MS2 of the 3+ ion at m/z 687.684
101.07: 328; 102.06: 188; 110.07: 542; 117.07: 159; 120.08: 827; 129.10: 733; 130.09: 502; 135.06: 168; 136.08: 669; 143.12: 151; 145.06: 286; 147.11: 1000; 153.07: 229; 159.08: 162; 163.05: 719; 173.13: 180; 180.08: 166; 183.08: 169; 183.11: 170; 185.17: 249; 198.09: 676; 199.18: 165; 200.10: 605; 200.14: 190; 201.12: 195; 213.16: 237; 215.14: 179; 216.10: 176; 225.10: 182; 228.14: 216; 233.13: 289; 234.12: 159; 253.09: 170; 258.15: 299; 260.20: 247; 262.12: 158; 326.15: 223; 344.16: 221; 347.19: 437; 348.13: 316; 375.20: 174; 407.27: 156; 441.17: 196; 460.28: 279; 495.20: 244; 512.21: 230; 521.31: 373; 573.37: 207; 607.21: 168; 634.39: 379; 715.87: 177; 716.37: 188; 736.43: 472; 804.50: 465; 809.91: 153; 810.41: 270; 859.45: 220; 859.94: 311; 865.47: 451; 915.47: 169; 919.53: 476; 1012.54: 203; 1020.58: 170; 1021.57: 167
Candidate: GSAQVTSHDASTN(deam)GLINFIK [near certain, 99%]
Calculated monoisotopic mass: 2060.0174 Da
Intensity explained: 47%
Bond coverage: 13 of 19
Taxon: Homo sapiens
Precursor neutral mass: 2060.030 Da
Stretches of unproven order: G1-S2, T6-S7, H8-S11, G14-L15
Annotated peaks:
101.07: 328 = immonium Q; 102.06: 188 = none; 110.07: 542 = immonium H; 117.07: 159 = a2+; 120.08: 827 = immonium F; 129.10: 733 = y1-H2O+; 130.09: 502 = y1-NH3+; 135.06: 168 = none; 136.08: 669 = none; 143.12: 151 = none; 145.06: 286 = b2+; 147.11: 1000 = y1+; 153.07: 229 = none; 159.08: 162 = none; 163.05: 719 = none; 173.13: 180 = none; 180.08: 166 = none; 183.08: 169 = none; 183.11: 170 = none; 185.17: 249 = none; 198.09: 676 = b3-H2O+; 199.18: 165 = none; 200.10: 605 = none; 200.14: 190 = none; 201.12: 195 = none; 213.16: 237 = none; 215.14: 179 = none; 216.10: 176 = b3+; 225.10: 182 = none; 228.14: 216 = none; 233.13: 289 = none; 234.12: 159 = none; 253.09: 170 = none; 258.15: 299 = none; 260.20: 247 = y2+; 262.12: 158 = none; 326.15: 223 = b4-H2O+; 344.16: 221 = b4+; 347.19: 437 = none; 348.13: 316 = none; 375.20: 174 = internal INF; 407.27: 156 = y3+; 441.17: 196 = internal TSHD; 460.28: 279 = none; 495.20: 244 = none; 512.21: 230 = none; 521.31: 373 = y4+; 573.37: 207 = none; 607.21: 168 = none; 634.39: 379 = y5+; 715.87: 177 = y13++; 716.37: 188 = y13++ isotope; 736.43: 472 = none; 804.50: 465 = y7+; 809.91: 153 = y15++; 810.41: 270 = none; 859.45: 220 = y16++; 859.94: 311 = none; 865.47: 451 = none; 915.47: 169 = none; 919.53: 476 = y8+; 1012.54: 203 = none; 1020.58: 170 = y9+; 1021.57: 167 = none

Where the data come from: The sample comes from Homo sapiens. The sample: method: Q Exactive, LC-MS/MS. Fragmentation | HCD.